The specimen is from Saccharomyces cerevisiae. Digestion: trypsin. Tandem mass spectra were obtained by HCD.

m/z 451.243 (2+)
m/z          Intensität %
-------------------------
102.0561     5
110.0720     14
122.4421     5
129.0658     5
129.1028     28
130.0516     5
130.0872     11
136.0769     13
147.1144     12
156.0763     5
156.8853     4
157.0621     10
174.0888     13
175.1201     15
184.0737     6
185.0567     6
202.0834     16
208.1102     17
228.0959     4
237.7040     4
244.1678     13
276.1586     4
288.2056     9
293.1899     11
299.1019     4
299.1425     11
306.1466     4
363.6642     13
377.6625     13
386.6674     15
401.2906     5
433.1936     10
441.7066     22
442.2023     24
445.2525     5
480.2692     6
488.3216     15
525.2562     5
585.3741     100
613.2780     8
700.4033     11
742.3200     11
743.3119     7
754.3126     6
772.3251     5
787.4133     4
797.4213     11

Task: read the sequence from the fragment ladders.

Charge 2+ and m/z 451.243 put the neutral mass of the precursor at 900.471 Da.

The y series goes from the C-terminus, and its starting value is water plus a proton (19.018):
y1 175.1201: +156.1023 = R
y2 288.2056: +113.0855 = L/I
y3 401.2906: +113.0850 = L/I
y4 488.3216: +87.0310 = S
y5 585.3741: +97.0525 = P
y6 700.4033: +115.0292 = D
Final y -> MH+: 201.08 = a gap, perhaps N + S

That gives <201.08>DPSLLR; these steps do not settle the rest. Mass does not tell L from I, so L stands for either.

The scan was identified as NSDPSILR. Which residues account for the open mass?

NS accounts for the 201.08 gap (calc. 201.075).
Peptide mass: 900.466 Da (calculated).

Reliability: 99%
Explained peaks: 174.0888 [a2] | 175.1201 [y1] | 184.0737 [b2-H2O] | 185.0567 [b2-NH3] | 202.0834 [b2] | 288.2056 [y2] | 293.1899 [y5^2] | 299.1019 [b3-H2O] | 401.2906 [y3] | 488.3216 [y4] | 585.3741 [y5] | 700.4033 [y6]